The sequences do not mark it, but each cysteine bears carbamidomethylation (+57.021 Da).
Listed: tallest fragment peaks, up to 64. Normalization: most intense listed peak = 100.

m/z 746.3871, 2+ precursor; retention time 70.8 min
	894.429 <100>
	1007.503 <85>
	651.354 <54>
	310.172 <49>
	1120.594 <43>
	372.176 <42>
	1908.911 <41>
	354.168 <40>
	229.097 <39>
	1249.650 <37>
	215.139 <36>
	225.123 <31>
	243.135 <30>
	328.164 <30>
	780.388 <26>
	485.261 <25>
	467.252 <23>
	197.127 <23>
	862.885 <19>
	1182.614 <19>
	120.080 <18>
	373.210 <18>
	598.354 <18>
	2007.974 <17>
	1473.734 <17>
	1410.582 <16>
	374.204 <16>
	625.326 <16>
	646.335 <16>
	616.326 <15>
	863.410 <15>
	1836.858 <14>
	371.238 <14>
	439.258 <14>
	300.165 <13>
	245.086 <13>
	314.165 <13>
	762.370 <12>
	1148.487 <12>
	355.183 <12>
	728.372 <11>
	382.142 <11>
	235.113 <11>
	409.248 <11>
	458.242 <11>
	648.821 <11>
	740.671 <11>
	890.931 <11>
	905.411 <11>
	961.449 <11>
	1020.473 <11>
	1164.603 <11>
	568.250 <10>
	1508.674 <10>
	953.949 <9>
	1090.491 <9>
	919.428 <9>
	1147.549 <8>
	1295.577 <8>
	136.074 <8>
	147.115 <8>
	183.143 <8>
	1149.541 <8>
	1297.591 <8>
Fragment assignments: 147.115 is y1 | 310.172 is y2 | 409.248 is y3 | 651.354 is y6 | 780.388 is y7 | 894.429 is y8 | 1007.503 is y9 | 1120.594 is y10 | 1249.650 is y11 | 625.326 is y11^2 | 243.135 is b2 | 372.176 is b3 | 485.261 is b4 | 598.354 is b5 | 1182.614 is b11 | 762.370 is y7-H2O | 616.326 is y11-H2O^2 | 225.123 is b2-H2O | 354.168 is b3-H2O | 467.252 is b4-H2O | 1164.603 is b11-H2O | 215.139 is a2 | 136.074 is immonium Y
Leading candidate: ELELLNEGANVYK
How sure: 99%
Modifications: none | Explained intensity: 56% | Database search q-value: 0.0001
Probably mixed in: NNVALDVVDFGETDDEKPEK, charge 3, m/z 745.35; its peaks: 328.164 is b3 | 373.210 is y3 | 961.449 is y8 | 1090.491 is y9 | 1508.674 is y13

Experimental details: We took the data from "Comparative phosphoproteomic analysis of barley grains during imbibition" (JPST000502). Sample conditions: organism: Hordeum vulgare; strain: Golden Promise; material: embryo; extract: phosphopeptide enrichment (HAMMOC, titania). The peptides result from digestion with trypsin. Spectra from TripleTOF 5600.